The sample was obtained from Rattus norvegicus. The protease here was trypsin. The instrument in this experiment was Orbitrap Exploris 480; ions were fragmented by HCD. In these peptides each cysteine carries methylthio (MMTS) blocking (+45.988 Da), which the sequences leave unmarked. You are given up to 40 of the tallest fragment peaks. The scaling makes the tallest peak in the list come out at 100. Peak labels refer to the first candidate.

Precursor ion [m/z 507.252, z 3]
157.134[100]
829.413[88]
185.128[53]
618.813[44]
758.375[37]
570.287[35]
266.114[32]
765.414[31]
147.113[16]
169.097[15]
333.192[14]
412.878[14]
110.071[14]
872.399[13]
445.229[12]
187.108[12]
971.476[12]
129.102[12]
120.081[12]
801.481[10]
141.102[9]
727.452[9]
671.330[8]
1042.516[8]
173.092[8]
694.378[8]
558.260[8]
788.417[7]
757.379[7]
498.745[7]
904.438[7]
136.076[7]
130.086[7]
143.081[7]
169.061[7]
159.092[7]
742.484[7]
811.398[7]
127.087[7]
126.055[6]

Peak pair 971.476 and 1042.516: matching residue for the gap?
The step is 71.040; alanine (A) has residue mass 71.037 and matches it.

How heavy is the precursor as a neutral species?
The calculation (m/z − 1.00728) × 3 returns 1518.734 Da.

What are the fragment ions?
618.813: y11++
570.287: y10++
266.114: b3-H2O
147.113: y1
333.192: y2
412.878: y11+++
110.071: immonium H
445.229: y12+++
971.476: y8
129.102: y1-H2O
1042.516: y9
757.379: y6
130.086: y1-NH3
169.061: b2-H2O
159.092: immonium W

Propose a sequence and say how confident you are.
{"EGPPPAVDGMHVWK": "high, 99%"}